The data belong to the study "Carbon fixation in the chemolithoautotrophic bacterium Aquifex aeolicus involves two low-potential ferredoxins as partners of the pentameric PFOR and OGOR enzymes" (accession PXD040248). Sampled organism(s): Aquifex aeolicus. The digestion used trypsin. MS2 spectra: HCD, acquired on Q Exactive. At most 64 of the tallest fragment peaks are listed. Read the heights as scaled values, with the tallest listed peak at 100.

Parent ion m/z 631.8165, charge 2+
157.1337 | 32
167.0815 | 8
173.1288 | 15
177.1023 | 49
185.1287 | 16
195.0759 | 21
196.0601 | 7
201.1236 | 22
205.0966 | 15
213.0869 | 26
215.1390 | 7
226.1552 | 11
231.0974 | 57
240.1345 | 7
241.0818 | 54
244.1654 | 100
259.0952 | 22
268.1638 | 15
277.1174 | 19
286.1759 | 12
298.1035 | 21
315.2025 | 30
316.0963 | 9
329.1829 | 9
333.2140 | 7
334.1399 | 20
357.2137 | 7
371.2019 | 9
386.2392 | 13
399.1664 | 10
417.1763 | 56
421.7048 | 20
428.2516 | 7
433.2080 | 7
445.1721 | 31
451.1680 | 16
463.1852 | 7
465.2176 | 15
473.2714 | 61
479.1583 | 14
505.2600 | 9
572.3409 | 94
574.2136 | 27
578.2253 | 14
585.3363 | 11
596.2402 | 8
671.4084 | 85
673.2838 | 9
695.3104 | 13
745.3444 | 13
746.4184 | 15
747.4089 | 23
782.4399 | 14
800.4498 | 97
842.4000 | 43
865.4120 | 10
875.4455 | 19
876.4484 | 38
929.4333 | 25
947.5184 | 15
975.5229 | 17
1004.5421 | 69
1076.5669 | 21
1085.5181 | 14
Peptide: EEGFEVVSAAPK
Est. probability: 0.99
Mass error: -0.5 ppm
Explained intensity: 62%
Bond coverage: 9 of 11
Source protein: Protease I (pfpI, O66869)
Residues whose order the peaks leave open: P11-K12
Assignments: 177.1023 [internal GF-CO] | 205.0966 [internal GF] | 226.1552 [y2-H2O] | 231.0974 [a2] | 240.1345 [internal AAP] | 241.0818 [b2-H2O] | 244.1654 [y2] | 259.0952 [b2] | 268.1638 [internal VVS-H2O] | 277.1174 [internal FE] | 286.1759 [internal VVS] | 298.1035 [b3-H2O] | 315.2025 [y3] | 329.1829 [internal VSAA] | 334.1399 [internal EGF] | 357.2137 [internal VVSA] | 386.2392 [y4] | 433.2080 [internal GFEV] | 445.1721 [b4-H2O] | 463.1852 [b4] | 473.2714 [y5] | 572.3409 [y6] | 574.2136 [b5-H2O] | 671.4084 [y7] | 673.2838 [b6-H2O] | 782.4399 [y8-H2O] | 800.4498 [y8] | 947.5184 [y9] | 1004.5421 [y10]
Probable second peptide in the scan: EM(+15.99)GYVVIGVSPDSTASHK [z=3] - 371.2019 [y3] | 596.2402 [b5] | 695.3104 [b6] | 745.3444 [y7] | 842.4000 [y8] | 865.4120 [b8] | 929.4333 [y9] | 1085.5181 [y11]